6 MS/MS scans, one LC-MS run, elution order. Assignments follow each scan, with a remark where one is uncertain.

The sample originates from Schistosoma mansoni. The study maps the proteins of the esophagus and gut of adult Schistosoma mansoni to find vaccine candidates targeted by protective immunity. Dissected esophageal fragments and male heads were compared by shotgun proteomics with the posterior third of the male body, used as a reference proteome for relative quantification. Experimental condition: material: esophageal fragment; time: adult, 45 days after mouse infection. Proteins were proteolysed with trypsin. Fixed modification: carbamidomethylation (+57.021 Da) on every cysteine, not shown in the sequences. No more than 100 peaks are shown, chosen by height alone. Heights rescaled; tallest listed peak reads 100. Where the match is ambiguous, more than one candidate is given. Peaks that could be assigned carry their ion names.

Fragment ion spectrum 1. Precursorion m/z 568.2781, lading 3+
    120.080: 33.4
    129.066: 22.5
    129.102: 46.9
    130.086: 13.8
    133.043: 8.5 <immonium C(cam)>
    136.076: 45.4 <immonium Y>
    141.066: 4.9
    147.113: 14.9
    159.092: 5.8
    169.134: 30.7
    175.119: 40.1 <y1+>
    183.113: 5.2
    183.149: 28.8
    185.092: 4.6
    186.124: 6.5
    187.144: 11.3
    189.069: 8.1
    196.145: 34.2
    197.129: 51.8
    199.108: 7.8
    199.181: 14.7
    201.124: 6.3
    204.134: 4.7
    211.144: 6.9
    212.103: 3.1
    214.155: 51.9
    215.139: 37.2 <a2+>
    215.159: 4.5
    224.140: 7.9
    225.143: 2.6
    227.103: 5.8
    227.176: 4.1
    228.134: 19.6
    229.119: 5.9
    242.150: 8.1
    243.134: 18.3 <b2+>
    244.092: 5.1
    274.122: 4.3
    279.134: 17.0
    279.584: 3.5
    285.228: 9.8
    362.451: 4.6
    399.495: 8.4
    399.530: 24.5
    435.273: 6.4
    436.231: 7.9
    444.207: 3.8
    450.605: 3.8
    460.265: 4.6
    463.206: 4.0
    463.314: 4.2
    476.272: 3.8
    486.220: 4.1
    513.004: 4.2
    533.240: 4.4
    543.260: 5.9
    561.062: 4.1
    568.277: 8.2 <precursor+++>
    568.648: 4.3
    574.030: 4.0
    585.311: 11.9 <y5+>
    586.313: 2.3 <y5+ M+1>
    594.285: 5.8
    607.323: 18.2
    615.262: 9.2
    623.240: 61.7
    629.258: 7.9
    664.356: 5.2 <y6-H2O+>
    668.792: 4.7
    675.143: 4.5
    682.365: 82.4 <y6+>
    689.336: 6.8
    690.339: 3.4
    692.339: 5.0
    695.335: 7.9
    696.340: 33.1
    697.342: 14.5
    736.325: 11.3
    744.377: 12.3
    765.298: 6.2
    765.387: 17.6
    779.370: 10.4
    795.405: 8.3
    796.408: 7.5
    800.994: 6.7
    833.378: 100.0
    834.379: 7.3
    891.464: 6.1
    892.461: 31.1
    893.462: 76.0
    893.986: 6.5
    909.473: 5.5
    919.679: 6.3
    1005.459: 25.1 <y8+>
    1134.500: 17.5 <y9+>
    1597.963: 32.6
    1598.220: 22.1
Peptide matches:
  IEINVECYPTATHR, 90%
Molecular formula: C73H115N21O24S | Backbone bonds with an ion: 6 of 13

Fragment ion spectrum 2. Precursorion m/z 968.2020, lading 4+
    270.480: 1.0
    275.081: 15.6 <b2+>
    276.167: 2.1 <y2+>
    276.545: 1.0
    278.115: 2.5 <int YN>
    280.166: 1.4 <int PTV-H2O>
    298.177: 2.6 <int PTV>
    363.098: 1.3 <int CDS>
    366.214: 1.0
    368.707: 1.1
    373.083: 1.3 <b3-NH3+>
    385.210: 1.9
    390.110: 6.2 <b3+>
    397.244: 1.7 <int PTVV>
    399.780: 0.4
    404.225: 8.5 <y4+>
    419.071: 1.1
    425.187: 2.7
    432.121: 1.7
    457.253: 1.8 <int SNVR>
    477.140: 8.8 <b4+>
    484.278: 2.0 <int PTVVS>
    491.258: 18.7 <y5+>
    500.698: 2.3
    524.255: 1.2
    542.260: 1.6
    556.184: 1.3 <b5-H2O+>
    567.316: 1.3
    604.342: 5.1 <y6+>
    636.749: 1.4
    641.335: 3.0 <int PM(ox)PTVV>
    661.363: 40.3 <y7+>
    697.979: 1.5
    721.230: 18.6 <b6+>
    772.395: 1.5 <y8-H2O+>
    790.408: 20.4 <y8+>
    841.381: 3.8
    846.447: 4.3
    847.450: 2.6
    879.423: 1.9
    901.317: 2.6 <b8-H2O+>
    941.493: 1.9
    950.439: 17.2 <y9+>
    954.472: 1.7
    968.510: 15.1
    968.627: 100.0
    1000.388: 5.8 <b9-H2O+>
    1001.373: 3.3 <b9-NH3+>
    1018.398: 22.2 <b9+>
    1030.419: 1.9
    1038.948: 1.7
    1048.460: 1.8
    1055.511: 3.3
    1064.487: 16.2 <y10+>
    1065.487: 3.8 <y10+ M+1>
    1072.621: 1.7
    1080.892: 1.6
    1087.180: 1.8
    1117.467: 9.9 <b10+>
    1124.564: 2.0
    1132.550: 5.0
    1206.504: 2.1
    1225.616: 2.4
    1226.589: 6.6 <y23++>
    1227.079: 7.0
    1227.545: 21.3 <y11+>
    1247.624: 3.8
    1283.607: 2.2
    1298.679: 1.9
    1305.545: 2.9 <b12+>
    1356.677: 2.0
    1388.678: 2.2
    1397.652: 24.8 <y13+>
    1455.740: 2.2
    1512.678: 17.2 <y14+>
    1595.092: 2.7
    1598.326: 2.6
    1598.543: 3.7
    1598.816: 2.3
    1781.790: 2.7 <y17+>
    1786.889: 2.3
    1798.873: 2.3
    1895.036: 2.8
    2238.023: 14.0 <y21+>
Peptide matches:
  NCDSPM(ox)PTVVSTLTISNVRPGDDGIYNCEGLSGATR, 99%
Molecular formula: C158H257N47O60S3 | Backbone bonds with an ion: 21 of 35

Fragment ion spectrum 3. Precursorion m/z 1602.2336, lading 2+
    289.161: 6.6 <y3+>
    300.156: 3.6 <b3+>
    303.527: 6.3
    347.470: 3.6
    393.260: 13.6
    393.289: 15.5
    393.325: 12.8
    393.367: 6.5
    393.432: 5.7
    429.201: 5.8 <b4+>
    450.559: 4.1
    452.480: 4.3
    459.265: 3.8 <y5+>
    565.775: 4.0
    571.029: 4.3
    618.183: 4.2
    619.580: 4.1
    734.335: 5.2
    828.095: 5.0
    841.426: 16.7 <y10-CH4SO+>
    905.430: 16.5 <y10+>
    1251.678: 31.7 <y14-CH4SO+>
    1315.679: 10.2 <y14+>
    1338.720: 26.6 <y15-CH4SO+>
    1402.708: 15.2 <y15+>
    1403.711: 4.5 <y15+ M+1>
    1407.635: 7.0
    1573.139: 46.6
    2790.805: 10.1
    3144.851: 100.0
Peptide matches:
  DAIEVGEVDEEEEDEISPLSLGGANM(ox)GIGGR, 60%
  another sequence or form, 40%

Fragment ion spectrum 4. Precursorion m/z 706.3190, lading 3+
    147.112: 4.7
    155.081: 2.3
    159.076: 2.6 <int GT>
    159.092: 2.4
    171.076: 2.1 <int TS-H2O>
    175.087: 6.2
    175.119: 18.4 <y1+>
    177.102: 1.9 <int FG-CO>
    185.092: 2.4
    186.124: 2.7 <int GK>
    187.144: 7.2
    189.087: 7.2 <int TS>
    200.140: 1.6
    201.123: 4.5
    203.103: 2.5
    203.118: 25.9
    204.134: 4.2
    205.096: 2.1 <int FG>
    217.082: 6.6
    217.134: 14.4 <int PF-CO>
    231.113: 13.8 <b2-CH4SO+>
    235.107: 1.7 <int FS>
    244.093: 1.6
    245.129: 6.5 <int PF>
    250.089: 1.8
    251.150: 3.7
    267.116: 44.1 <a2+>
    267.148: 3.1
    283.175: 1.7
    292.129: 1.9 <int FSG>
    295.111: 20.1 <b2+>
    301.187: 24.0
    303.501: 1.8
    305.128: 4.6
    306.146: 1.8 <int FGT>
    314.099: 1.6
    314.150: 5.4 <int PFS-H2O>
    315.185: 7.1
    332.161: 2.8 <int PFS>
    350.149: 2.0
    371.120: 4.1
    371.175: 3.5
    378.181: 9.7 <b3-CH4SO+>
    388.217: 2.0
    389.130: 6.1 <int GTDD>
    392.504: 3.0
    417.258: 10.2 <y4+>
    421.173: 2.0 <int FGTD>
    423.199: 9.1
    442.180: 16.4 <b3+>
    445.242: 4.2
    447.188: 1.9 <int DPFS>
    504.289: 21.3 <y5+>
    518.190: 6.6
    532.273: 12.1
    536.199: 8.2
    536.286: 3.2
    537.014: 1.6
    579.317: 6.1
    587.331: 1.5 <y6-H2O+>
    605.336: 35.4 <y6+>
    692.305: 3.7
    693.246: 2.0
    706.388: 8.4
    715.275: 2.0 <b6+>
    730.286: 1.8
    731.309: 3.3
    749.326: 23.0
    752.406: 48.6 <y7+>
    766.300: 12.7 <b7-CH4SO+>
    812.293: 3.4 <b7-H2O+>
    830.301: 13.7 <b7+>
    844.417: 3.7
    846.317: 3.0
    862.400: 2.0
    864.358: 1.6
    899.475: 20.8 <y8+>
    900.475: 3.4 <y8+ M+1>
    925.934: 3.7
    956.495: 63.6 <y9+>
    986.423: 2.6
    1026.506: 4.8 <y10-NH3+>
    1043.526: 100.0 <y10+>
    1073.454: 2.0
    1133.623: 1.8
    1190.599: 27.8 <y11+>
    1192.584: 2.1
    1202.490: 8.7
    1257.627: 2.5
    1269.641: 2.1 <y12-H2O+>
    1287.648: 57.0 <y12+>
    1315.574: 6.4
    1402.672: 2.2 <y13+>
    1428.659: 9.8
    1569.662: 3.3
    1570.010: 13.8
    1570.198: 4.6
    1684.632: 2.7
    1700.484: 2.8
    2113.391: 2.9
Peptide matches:
  M(ox)FFGTDDPFSGFFTSGGKR, 99%
Molecular formula: C97H133N23O29S | Backbone bonds with an ion: 13 of 18 | Protein: DnaJ homolog subfamily B member 13 (G4VQD2)
Likely also present: SETEFHDINEIIHLGDIIGCSGSPGK, charge 4, m/z 707.09; its peaks: y1+ 147.112, y2+ 204.134, b2+ 217.082, y3+ 301.187, y4+ 388.217, y5+ 445.242, y6+ 532.273, y7+ 692.305, y8+ 749.326, b9+ 1073.454, b10+ 1202.490, b11+ 1315.574, b12+ 1428.659

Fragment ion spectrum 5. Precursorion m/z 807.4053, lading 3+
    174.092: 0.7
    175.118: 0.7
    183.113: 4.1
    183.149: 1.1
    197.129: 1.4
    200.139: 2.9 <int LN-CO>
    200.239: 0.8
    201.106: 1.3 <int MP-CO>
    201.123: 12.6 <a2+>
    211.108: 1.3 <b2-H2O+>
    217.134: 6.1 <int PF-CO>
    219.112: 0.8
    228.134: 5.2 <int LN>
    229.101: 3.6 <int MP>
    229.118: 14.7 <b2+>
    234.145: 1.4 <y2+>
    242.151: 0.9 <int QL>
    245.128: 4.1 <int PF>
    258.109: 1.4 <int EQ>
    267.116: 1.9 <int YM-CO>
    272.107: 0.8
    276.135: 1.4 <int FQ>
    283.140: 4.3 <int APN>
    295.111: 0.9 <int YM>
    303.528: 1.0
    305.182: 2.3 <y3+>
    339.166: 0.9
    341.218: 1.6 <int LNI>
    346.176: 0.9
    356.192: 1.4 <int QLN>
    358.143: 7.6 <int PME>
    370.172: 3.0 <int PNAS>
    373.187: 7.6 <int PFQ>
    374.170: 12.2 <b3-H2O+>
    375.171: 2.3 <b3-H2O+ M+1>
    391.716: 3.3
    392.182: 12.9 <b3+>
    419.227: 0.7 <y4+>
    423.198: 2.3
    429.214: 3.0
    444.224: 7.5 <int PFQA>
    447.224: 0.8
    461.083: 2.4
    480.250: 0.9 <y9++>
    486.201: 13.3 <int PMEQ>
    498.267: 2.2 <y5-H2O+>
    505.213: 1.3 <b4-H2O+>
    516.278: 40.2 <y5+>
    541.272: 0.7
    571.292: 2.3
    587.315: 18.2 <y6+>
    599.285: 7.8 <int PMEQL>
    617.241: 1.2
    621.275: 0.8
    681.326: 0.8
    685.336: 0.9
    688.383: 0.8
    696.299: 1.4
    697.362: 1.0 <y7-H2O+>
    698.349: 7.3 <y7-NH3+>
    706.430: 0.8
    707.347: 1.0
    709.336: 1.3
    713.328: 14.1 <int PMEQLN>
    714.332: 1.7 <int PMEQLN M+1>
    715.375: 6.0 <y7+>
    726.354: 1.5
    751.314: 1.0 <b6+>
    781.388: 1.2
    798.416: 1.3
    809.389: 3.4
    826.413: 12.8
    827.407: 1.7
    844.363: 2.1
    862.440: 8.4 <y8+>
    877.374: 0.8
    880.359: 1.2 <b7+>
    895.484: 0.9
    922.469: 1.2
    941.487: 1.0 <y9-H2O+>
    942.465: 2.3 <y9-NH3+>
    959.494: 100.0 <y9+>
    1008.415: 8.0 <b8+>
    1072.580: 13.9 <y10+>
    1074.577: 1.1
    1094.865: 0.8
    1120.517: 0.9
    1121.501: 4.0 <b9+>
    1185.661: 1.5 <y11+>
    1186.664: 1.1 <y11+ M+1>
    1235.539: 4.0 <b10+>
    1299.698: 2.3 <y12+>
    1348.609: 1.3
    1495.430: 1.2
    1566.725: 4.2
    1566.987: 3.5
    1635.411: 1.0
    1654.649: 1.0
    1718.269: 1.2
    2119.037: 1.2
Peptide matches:
  EVYMPMEQLNILPFQAPNASK, 99%
Molecular formula: C109H170N26O32S2 | Backbone bonds with an ion: 16 of 20 | Protein: Eukaryotic translation initiation factor 2c,putative (A0A5K4EIZ2)

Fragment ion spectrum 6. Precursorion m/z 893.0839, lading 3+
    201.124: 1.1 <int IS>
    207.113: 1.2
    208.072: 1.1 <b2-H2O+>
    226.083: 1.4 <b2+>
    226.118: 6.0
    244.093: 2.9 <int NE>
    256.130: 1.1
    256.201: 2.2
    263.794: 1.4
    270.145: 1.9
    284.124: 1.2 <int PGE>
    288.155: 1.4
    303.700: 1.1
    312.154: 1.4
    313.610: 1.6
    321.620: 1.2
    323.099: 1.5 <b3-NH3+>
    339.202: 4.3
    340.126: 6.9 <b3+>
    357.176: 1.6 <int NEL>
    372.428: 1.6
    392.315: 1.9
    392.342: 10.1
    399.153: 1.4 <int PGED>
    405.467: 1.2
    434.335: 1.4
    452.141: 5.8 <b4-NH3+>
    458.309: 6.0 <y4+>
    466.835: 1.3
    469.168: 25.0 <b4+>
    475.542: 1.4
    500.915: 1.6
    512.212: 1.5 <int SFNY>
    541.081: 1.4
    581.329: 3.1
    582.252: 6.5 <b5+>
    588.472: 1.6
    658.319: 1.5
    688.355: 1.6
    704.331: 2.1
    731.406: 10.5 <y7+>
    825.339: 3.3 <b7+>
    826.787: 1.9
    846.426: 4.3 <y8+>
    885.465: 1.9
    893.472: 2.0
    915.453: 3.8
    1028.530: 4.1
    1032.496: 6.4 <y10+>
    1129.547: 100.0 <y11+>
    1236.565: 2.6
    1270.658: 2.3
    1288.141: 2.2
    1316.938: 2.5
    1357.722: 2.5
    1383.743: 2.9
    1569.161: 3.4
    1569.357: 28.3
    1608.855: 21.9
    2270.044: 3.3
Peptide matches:
  (pyro)-QNNELQDISFNYVPGEDSADVLAR, 90%
Molecular formula: C115H173N31O43 | Backbone bonds with an ion: 10 of 23 | Protein: non-specific serine/threonine protein kinase (G4LW63)
Likely also present: KKPDVDELSSVLTYSSIVPQILEIGVTHEASSK, charge 4, m/z 893.22; its peaks: y6+ 658.319, y9+ 915.453, y12+ 1270.658, y13+ 1383.743, y15+ 1608.855